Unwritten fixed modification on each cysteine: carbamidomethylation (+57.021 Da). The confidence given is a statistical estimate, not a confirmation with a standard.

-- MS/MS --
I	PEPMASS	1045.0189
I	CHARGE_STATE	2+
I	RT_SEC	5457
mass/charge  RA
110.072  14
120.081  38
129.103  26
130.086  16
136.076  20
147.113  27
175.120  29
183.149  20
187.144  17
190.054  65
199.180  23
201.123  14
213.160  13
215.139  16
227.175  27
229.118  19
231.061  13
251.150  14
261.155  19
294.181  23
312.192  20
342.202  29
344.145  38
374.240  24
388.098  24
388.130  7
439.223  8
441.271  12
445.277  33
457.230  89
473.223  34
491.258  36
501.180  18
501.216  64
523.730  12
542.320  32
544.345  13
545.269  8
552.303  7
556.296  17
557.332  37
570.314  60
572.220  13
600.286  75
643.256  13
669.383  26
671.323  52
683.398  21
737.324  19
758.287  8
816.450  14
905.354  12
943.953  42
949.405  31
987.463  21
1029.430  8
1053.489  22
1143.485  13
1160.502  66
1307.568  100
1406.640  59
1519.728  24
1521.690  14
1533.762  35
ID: LLDDIIVFNPPDMDSQTR [99%]
Formula: C91H145N23O31S | Calculated mass: 2088.0198 Da | Backbone bonds with an ion: 12 of 17 | Observed mass: 2088.023 Da | Stretches of unproven order: P11-D12, M13-D14, S15-T17
Explained peaks: 120.081 [imm. F]; 175.120 [y1]; 199.180 [a2]; 227.175 [b2]; 342.202 [b3]; 344.145 [int(LDD)]; 439.223 [b4-H2O]; 441.271 [int(DIIV)]; 457.230 [b4]; 491.258 [y4]; 523.730 [y9++]; 542.320 [a5]; 552.303 [b5-H2O]; 570.314 [b5]; 683.398 [b6]; 737.324 [y6]; 949.405 [y8]; 1029.430 [y9-NH3]; 1143.485 [y10-NH3]; 1160.502 [y10]; 1307.568 [y11]; 1406.640 [y12]; 1519.728 [y13]

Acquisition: The material is from Homo sapiens. Experimental condition: material: kidney tissue; method: LC-MS/MS, Q Exactive HF. Digestion of the proteins employed trypsin. Precursors were fragmented using HCD.